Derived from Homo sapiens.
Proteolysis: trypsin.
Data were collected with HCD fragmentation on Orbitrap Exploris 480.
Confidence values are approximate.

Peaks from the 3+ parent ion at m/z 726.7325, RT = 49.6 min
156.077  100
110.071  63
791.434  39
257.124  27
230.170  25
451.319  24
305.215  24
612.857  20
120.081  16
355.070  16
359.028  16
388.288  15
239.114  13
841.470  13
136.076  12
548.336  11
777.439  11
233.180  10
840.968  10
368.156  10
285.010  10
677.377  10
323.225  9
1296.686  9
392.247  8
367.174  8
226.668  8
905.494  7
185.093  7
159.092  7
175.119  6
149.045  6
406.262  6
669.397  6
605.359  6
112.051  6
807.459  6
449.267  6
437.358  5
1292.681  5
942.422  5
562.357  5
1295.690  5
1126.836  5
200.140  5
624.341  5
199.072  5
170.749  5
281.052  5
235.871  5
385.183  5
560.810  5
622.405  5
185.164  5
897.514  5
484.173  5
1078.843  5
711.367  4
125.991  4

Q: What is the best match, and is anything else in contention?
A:
- (tmtpro)-SGVEK(tmtpro)DLDEVLQTH (almost certain)

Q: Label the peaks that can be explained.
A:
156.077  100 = y1
110.071  63 = immonium H
791.434  39 = b9++
257.124  27 = y2
230.170  25 = unassigned
451.319  24 = unassigned
305.215  24 = tag ion
612.857  20 = b6++
120.081  16 = unassigned
355.070  16 = unassigned
359.028  16 = unassigned
388.288  15 = unassigned
239.114  13 = y2-H2O
841.470  13 = b10++ isotope
136.076  12 = unassigned
548.336  11 = b3
777.439  11 = unassigned
233.180  10 = unassigned
840.968  10 = b10++
368.156  10 = y3-NH3
285.010  10 = unassigned
677.377  10 = b4
323.225  9 = unassigned
1296.686  9 = unassigned
392.247  8 = b1
367.174  8 = y3-H2O
226.668  8 = unassigned
905.494  7 = unassigned
185.093  7 = unassigned
159.092  7 = unassigned
175.119  6 = unassigned
149.045  6 = unassigned
406.262  6 = unassigned
669.397  6 = b7++
605.359  6 = unassigned
112.051  6 = unassigned
807.459  6 = unassigned
449.267  6 = b2
437.358  5 = unassigned
1292.681  5 = unassigned
942.422  5 = unassigned
562.357  5 = unassigned
1295.690  5 = unassigned
1126.836  5 = unassigned
200.140  5 = unassigned
624.341  5 = unassigned
199.072  5 = unassigned
170.749  5 = unassigned
281.052  5 = unassigned
235.871  5 = unassigned
385.183  5 = y3
560.810  5 = unassigned
622.405  5 = unassigned
185.164  5 = unassigned
897.514  5 = b11++
484.173  5 = unassigned
1078.843  5 = unassigned
711.367  4 = unassigned
125.991  4 = unassigned